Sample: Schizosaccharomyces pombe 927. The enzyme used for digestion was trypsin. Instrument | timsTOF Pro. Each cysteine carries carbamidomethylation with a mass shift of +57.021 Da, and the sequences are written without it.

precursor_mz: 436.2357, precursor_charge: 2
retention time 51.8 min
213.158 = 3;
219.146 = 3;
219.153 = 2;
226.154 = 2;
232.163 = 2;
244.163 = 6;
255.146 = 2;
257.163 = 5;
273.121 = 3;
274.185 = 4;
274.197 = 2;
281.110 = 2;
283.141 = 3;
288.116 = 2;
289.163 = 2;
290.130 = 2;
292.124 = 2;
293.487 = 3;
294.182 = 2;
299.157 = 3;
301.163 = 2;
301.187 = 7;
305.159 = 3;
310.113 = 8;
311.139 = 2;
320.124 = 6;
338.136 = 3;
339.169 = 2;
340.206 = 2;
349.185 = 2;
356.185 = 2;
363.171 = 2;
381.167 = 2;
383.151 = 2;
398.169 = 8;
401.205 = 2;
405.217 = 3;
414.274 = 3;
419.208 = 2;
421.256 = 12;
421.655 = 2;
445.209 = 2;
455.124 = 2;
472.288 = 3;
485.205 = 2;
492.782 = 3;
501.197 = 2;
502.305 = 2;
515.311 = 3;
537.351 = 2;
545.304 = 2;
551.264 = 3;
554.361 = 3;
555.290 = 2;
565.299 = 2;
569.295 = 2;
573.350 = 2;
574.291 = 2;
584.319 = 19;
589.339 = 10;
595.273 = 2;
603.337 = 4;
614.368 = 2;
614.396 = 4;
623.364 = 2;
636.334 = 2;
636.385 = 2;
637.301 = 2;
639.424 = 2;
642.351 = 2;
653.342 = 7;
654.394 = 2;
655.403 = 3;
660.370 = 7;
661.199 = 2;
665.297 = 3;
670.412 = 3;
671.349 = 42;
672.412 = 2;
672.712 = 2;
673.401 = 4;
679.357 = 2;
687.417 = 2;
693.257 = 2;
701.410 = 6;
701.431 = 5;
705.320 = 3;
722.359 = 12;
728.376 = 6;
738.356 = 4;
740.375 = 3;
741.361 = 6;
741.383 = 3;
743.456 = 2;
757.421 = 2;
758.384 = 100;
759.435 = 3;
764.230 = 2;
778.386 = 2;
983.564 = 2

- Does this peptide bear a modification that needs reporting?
  Modifications to report: none.

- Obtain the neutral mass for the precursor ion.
  Multiplying (m/z − 1.00728) by 2 gives a neutral mass of 870.457 Da.

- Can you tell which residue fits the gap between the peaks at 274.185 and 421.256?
  The observed gap, 147.071, agrees with the residue mass of phenylalanine (F), 147.068.

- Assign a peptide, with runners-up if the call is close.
  LSSYFVR
Certainty: confident

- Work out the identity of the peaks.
  y2-NH3 257.163
y2 274.185
internal-YF-CO 283.141
internal-YF 311.139
internal-SSY-H2O 320.124
internal-SSY 338.136
internal-SYF 398.169
y3 421.256
internal-SSYF 485.205
y4 584.319
y5-H2O 653.342
y5 671.349
y6-H2O 740.375
y6-NH3 741.361
y6 758.384

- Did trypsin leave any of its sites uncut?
  None present.

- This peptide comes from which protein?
  Calcium permeable stress-gated cation channel 1 (SPAC2G11.09, Q09809), residues 601 to 607.

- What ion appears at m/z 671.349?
  Assignment for m/z 671.349: y5, i.e. the last 5 residues (SYFVR), charge 1+.